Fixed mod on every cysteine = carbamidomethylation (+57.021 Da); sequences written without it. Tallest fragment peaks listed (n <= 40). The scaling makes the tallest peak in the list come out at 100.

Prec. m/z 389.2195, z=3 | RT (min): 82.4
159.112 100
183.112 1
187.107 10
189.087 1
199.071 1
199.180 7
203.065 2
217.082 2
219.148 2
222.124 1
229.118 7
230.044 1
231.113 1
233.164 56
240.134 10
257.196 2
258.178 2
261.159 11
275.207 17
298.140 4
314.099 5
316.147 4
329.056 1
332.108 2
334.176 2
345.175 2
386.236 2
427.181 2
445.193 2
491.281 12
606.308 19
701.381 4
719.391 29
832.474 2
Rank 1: SVFIIDSEKK
Confidence: 0.99
Modifications: none | Error: -2.0 ppm | Bond coverage: 6 of 9 | Neutral mass: 1164.637 Da | Residues the ladder does not order: S1-V2, S7-E8
Peak assignments:
a2 159.112
int FI-CO 233.164
y6 719.391
y5 606.308
y2 275.207
y4 491.281
int FI 261.159
b2 187.107
int ID 229.118
int DSE-H2O 314.099
y6-H2O 701.381
int IDS-H2O 298.140
int IDS 316.147
y2-H2O 257.196
y7 832.474
int SEK 345.175
b3 334.176
y3-H2O 386.236
int IDSE 445.193
int DS 203.065
int SE 217.082
int DSE 332.108
y2-NH3 258.178
int SE-H2O 199.071
int SE-CO 189.087

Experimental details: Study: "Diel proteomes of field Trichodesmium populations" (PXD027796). Experimental condition: organism: Trichodesmium; material: colonies of mixed morphology; setting: open ocean surface, subtropical Atlantic; extract: SDS protein extract, tryptic digest. Protein digestion was performed with trypsin. Acquisition was done on Q Exactive HF.